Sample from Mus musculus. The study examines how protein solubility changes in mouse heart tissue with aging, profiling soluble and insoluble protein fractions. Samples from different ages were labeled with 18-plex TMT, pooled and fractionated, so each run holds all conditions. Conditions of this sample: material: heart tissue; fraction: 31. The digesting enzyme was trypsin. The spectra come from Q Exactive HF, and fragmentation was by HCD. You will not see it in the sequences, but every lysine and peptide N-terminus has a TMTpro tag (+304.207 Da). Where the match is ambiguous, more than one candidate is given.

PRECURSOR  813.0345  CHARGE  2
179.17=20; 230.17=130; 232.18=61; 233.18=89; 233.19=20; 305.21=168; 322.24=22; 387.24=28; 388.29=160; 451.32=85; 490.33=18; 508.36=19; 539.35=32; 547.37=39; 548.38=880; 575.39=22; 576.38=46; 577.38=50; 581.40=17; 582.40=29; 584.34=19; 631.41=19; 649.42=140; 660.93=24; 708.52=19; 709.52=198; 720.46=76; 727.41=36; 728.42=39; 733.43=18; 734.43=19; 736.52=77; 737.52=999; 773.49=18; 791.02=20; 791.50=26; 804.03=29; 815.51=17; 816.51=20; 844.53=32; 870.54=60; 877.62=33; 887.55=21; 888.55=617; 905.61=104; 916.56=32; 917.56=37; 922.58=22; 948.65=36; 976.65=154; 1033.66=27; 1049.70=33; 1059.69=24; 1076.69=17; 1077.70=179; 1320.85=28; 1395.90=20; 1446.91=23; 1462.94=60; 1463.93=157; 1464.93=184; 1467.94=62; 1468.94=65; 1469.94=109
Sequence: KPAATPK
Confidence: confident, 99%
Elemental formula: C56[13C]21H132N12[15N]6O18 | Theoretical neutral mass: 1624.0494 Da | Precursor error: +3.1 ppm | Matched intensity: 67%
Matched peaks:
305.21 intact tag
451.32 y1
539.35 b5^2
548.38 y2
631.41 y3-H2O
649.42 y3
709.52 a1
720.46 y4
737.52 b1
773.49 y5-H2O
791.50 y5
804.03 parent-H2O^2
870.54 y6-H2O
877.62 a3
888.55 y6
905.61 b3
948.65 a4
976.65 b4
1049.70 a5
1059.69 b5-H2O
1077.70 b5